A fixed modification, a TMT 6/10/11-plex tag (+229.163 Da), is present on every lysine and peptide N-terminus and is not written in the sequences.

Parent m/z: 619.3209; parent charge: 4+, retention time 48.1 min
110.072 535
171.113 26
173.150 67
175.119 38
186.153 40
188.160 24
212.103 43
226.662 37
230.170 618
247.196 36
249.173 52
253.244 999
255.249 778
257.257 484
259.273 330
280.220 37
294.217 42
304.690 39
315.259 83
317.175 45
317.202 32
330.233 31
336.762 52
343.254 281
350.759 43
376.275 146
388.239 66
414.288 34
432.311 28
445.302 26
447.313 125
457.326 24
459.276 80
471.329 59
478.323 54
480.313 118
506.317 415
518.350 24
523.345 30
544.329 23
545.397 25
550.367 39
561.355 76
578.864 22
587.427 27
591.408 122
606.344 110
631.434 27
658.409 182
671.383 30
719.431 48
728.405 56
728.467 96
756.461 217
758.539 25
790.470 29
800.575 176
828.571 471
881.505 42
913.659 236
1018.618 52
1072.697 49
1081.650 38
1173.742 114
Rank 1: LHQMGLDWSTPNHGPIQSAR
Assignment confidence: 90%
Modified residues: only the fixed ones | Theoretical neutral mass: 2473.2488 Da | Precursor error: +2.3 ppm | Bond coverage: 6 of 19 | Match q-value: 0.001 | From protein: Class II aldolase/adducin N-terminal domain-containing protein (KIW84_056792, A0A9D4X1G3) | Measured neutral mass: 2473.254 Da | Order not shown by the fragments: M4-H13, P15-A19
Marked peaks:
110.072 535 imm H
171.113 26 n/a
173.150 67 n/a
175.119 38 y1
186.153 40 n/a
188.160 24 n/a
212.103 43 n/a
226.662 37 n/a
230.170 618 whole tag
247.196 36 n/a
249.173 52 n/a
253.244 999 n/a
255.249 778 n/a
257.257 484 n/a
259.273 330 n/a
280.220 37 n/a
294.217 42 n/a
304.690 39 b3 2+
315.259 83 a1
317.175 45 n/a
317.202 32 n/a
330.233 31 n/a
336.762 52 n/a
343.254 281 b1
350.759 43 n/a
376.275 146 n/a
388.239 66 n/a
414.288 34 n/a
432.311 28 n/a
445.302 26 n/a
447.313 125 n/a
457.326 24 n/a
459.276 80 n/a
471.329 59 n/a
478.323 54 n/a
480.313 118 b2
506.317 415 n/a
518.350 24 n/a
523.345 30 n/a
544.329 23 n/a
545.397 25 n/a
550.367 39 n/a
561.355 76 n/a
578.864 22 n/a
587.427 27 n/a
591.408 122 n/a
606.344 110 n/a
631.434 27 n/a
658.409 182 n/a
671.383 30 y6
719.431 48 n/a
728.405 56 y7
728.467 96 n/a
756.461 217 n/a
758.539 25 n/a
790.470 29 n/a
800.575 176 n/a
828.571 471 n/a
881.505 42 n/a
913.659 236 n/a
1018.618 52 n/a
1072.697 49 n/a
1081.650 38 n/a
1173.742 114 n/a

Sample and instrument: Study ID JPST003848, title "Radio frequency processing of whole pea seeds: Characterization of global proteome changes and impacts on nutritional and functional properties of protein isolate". Taxonomy: Lathyrus oleraceus subsp. oleraceus. Recorded for this sample: material: seed protein isolate. The digest was prepared with trypsin. The spectra were recorded on Q Exactive.